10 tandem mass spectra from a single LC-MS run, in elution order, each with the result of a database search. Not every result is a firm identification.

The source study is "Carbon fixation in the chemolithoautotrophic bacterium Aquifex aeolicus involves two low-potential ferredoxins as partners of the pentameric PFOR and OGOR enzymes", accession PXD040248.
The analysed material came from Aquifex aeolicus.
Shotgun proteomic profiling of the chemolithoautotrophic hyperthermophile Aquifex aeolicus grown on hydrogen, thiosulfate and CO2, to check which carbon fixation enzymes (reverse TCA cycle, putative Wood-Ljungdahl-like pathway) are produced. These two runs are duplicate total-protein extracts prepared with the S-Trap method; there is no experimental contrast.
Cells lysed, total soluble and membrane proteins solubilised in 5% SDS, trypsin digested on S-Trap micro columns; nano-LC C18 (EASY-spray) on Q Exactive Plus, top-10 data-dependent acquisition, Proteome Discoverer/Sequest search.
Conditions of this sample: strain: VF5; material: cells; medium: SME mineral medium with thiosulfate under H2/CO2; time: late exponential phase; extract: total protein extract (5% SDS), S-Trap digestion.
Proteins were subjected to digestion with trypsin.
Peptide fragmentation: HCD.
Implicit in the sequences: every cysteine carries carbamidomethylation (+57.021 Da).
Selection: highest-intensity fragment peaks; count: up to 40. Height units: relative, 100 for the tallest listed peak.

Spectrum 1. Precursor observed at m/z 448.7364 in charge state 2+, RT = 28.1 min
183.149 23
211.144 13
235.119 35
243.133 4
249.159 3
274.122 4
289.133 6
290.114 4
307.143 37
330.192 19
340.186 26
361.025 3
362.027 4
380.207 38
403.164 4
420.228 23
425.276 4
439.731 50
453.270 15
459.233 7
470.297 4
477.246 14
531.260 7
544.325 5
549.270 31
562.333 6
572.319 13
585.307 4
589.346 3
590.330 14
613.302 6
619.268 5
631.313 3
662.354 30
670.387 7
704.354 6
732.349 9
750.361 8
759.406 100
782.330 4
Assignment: HPIELCK, high, 99%
Matched intensity: 91% | Organism: Aquifex aeolicus
Assigned peaks:
183.149: int. PI-28
211.144: int. PI
235.119: b2
243.133: int. IE
274.122: int. LC
289.133: y2-18
290.114: y2-17
307.143: y2
330.192: b3-18
340.186: int. PIE
380.207: y6^2
403.164: int. ELC
420.228: y3
439.731: precursor-18^2
453.270: int. PIEL
459.233: b4-18
477.246: b4
531.260: y4-18
549.270: y4
562.333: a5
572.319: b5-18
590.330: b5
613.302: int. PIELC
662.354: y5
732.349: b6-18
750.361: b6
759.406: y6

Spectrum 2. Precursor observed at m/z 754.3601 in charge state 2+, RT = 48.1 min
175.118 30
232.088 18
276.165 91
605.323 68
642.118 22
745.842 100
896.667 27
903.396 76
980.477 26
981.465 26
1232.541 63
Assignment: NQERPYDISETR, fairly high, 90%
Matched intensity: 83% | Organism: Aquifex aeolicus
Assigned peaks:
175.118: y1
276.165: y2
605.323: y5
745.842: precursor-17^2
903.396: b7
980.477: y8
1232.541: b10

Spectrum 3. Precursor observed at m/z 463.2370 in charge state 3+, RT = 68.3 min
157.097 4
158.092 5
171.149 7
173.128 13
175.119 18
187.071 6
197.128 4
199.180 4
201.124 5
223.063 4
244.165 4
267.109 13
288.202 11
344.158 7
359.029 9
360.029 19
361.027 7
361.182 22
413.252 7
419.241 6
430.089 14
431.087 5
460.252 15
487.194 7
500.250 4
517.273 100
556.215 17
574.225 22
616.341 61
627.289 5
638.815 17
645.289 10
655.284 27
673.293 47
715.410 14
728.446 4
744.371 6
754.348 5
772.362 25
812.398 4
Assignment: HEGYSVVVGVGER, high, 99%
Matched intensity: 73% | Organism: Aquifex aeolicus
Assigned peaks:
157.097: int. VG
158.092: y1-17
175.119: y1
187.071: int. EG
267.109: b2
344.158: y3-17
361.182: y3
460.252: y4
487.194: b4
500.250: y5-17
517.273: y5
556.215: b5-18
574.225: b5
616.341: y6
655.284: b6-18
673.293: b6
715.410: y7
744.371: a7
754.348: b7-18
772.362: b7

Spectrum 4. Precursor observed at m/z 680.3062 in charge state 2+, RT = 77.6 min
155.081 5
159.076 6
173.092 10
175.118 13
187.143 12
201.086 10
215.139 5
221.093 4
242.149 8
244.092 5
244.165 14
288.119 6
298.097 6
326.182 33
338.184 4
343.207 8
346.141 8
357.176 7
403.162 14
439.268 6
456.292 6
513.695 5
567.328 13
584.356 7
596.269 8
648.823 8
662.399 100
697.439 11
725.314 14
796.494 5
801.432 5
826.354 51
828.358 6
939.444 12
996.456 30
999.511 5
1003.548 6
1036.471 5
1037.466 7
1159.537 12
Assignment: EAYGLTEEEYR, high, 99%
Matched intensity: 37% | Organism: Aquifex aeolicus
Assigned peaks:
173.092: a2
175.118: y1
201.086: b2
338.184: y2
346.141: b3-18
403.162: b4-18
596.269: y4
725.314: y5
826.354: y6
939.444: y7
996.456: y8
1159.537: y9

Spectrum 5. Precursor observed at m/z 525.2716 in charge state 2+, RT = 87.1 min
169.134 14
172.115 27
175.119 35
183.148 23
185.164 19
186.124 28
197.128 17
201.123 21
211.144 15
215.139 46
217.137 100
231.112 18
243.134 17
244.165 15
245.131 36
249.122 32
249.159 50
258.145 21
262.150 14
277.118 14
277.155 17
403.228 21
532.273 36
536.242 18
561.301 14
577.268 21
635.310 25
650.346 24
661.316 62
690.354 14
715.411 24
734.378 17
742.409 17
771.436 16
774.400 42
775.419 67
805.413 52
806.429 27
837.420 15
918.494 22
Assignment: MLAVVEMEK, high, 99%
Matched intensity: 30% | Organism: Aquifex aeolicus
Assigned peaks:
217.137: a2
245.131: b2
258.145: y2-18
536.242: y4
635.310: y5
734.378: y6
774.400: b7
805.413: y7
918.494: y8

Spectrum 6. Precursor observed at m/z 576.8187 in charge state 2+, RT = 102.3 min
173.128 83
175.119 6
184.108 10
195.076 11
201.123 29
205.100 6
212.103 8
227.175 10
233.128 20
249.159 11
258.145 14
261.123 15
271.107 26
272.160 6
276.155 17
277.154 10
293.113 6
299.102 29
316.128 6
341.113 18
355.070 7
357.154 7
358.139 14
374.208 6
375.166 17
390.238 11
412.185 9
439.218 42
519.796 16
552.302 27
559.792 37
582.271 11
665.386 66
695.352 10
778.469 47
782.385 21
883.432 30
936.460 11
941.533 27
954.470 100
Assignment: NPYILIYEK, high, 99%
Matched intensity: 40% | Organism: Aquifex aeolicus
Assigned peaks:
184.108: a2
195.076: b2-17
212.103: b2
258.145: y2-18
276.155: y2
357.154: b3-18
358.139: b3-17
374.208: int. PYI
375.166: b3
390.238: int. YIL
439.218: y3
519.796: y8^2
552.302: y4
665.386: y5
778.469: y6
941.533: y7

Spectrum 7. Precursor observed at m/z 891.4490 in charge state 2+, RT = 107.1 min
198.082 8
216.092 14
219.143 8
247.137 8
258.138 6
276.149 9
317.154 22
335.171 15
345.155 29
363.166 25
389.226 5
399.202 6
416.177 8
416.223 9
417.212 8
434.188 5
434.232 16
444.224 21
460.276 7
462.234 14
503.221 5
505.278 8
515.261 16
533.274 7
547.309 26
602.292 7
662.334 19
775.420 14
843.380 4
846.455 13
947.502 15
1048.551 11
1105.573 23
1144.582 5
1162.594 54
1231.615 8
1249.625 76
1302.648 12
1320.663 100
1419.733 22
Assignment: GGTFVASGGTTALDSAIEK, high, 99%
Matched intensity: 80% | Organism: Aquifex aeolicus
Assigned peaks:
335.171: a4
345.155: b4-18
363.166: b4
444.224: b5-18
460.276: y4
462.234: b5
505.278: a6
515.261: b6-18
533.274: b6
547.309: y5
602.292: b7-18
662.334: y6
775.420: y7
846.455: y8
947.502: y9
1048.551: y10
1105.573: y11
1144.582: y12-18
1162.594: y12
1231.615: y13-18
1249.625: y13
1302.648: y14-18
1320.663: y14
1419.733: y15

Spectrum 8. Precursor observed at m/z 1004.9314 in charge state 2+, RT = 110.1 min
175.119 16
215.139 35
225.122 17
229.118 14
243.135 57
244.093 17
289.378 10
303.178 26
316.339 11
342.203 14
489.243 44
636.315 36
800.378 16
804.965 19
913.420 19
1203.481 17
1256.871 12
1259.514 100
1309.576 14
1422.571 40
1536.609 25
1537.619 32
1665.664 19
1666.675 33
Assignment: ELVENYGCENYFGEQR selected as M+2, high, 98%
Matched intensity: 84% | Organism: Aquifex aeolicus
Assigned peaks:
175.119: y1
215.139: a2
225.122: b2-18
229.118: int. VE
243.135: b2
244.093: int. EN
303.178: y2
342.203: b3
489.243: y4
636.315: y5
913.420: y7
1259.514: y10
1422.571: y11
1536.609: y12
1537.619: y12 isotope
1665.664: y13
1666.675: y13 isotope

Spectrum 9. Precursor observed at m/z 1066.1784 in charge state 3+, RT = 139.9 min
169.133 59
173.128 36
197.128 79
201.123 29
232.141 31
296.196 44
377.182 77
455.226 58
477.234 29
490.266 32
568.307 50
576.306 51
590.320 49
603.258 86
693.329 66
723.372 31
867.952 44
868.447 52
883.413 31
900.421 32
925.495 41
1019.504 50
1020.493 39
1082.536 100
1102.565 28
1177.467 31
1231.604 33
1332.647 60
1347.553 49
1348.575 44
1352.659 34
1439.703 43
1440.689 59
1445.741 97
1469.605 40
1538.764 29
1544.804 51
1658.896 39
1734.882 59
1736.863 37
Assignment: AVEGMAEACEELGIPVVSGNVSLYNETVEK selected as M+2, low, 60%
Assigned peaks:
296.196: int. PVV
867.952: y16^2
868.447: y16^2 isotope
1082.536: y9
1177.467: b11
1347.553: b13
1352.659: y12
1439.703: y13
1538.764: y14
1734.882: y16

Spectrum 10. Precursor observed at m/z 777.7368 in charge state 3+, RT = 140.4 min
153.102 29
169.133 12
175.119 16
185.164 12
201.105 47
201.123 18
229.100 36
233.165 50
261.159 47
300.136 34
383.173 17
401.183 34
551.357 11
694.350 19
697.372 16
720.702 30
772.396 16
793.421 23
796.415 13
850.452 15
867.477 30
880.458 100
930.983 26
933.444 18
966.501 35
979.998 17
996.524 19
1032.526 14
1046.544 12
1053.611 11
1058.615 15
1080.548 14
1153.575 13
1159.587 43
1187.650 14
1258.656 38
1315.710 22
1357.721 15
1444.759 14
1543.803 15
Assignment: GIPMATPAFEGAEEDAIKELLK selected as M+1, fairly high, 90%
Matched intensity: 39% | Organism: Aquifex aeolicus
Assigned peaks:
153.102: b2-18
300.136: int. PMA
401.183: int. PMAT
720.702: y20^3
796.415: y14^2
880.458: y16^2
930.983: y17^2
966.501: y18^2
1058.615: y9
1080.548: y20^2
1187.650: y10
1315.710: y12
1444.759: y13